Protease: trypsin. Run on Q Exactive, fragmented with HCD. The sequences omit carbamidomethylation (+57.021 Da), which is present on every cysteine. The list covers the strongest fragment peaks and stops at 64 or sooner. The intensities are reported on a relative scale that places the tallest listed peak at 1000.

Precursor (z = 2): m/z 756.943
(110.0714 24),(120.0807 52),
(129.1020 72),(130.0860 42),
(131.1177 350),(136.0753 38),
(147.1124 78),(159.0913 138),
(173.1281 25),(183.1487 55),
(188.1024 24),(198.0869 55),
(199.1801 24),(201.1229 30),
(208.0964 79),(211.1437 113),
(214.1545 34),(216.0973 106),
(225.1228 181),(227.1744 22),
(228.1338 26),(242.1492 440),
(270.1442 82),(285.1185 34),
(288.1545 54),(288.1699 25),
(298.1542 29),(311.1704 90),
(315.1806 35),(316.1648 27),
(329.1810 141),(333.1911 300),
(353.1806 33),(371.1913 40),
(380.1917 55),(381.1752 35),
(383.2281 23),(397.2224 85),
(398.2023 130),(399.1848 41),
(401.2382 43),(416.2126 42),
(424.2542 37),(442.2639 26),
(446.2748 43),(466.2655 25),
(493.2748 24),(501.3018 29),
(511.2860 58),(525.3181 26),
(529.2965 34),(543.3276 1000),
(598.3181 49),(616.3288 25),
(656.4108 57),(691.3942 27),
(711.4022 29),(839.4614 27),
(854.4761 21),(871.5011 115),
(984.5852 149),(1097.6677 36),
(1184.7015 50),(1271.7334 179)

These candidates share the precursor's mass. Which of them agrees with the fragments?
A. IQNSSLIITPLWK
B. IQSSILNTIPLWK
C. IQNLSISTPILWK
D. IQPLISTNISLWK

It is B, IQSSILNTIPLWK. How many b and y ions match? 6 for A, 14 for B, 6 for C and 5 for D.

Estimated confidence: very high, 99%
Peak labels: {"y1": 147.11, "y2": 333.19, "y3": 446.27, "y4": 543.33, "y5": 656.41, "y7": 871.50, "y8": 984.59, "y9": 1097.67, "y10": 1184.70, "y11": 1271.73, "b2": 242.15, "b3": 329.18, "b4": 416.21, "b5": 529.30, "y1-H2O": 129.10, "y1-NH3": 130.09, "y2-H2O": 315.18, "y2-NH3": 316.16, "y4-H2O": 525.32, "y7-NH3": 854.48, "y12-H2O++": 691.39, "b2-NH3": 225.12, "b3-H2O": 311.17, "b4-H2O": 398.20, "b4-NH3": 399.18, "b5-H2O": 511.29, "b8-H2O": 839.46, "a2": 214.15, "a5": 501.30, "int SI-CO": 173.13, "int IP-CO": 183.15, "int QS-CO": 188.10, "int QS-H2O": 198.09, "int IL-CO": 199.18, "int SI": 201.12, "int IP": 211.14, "int QS": 216.10, "int IL": 227.17, "int LN": 228.13, "int SSI-H2O": 270.14, "int SSI": 288.15, "int PLW": 397.22, "int SSIL": 401.24, "int ILNT": 442.26, "immonium W": 159.09}